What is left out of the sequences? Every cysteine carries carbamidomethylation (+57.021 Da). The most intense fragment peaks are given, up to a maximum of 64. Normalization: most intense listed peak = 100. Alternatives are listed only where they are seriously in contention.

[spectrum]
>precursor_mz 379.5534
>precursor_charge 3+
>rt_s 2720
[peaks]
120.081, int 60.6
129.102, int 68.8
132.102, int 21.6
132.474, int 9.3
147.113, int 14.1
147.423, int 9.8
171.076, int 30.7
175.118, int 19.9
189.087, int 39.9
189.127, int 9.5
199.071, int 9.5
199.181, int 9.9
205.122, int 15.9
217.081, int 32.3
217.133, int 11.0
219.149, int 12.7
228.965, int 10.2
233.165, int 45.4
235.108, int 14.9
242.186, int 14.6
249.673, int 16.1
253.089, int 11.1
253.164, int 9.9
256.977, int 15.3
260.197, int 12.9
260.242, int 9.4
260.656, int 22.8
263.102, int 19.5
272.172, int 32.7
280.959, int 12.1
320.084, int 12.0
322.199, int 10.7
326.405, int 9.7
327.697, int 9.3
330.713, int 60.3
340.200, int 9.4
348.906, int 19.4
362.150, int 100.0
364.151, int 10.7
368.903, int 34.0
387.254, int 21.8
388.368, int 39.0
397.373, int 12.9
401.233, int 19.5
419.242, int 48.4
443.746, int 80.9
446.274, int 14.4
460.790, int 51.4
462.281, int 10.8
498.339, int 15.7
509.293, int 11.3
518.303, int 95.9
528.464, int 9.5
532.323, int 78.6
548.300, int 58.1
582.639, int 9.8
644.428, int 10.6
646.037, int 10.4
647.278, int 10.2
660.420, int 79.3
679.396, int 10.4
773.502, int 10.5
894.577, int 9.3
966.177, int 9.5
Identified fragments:
m/z 175.12: y1 +R
m/z 272.17: y2 +P
m/z 419.24: y3 +F
m/z 532.32: y4 +L
m/z 660.42: y5 +K
m/z 330.71: y5^2
m/z 773.50: y6 +I
m/z 387.25: y6^2
m/z 460.79: y7^2 +F
m/z 518.30: y8^2 +D
m/z 217.08: b2 +TD
m/z 364.15: b3 +F
m/z 322.20: y5-NH3^2
m/z 509.29: y8-H2O^2
m/z 199.07: b2-H2O
m/z 189.09: a2
m/z 235.11: int DF-CO
m/z 242.19: int IK
m/z 263.10: int DF
m/z 120.08: imm(F)
Rank 1: TDFIKLFPR - 0.99
Modifications: none | Formula: C55H85N13O13 | Calculated monoisotopic mass: 1135.6390 Da | Precursor mass error: -0.5 ppm | Intensity explained: 44% | Residues the ladder does not order: none

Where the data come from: The sample: run type: standard. Fragmentation was done with HCD. Material: synthetic peptides.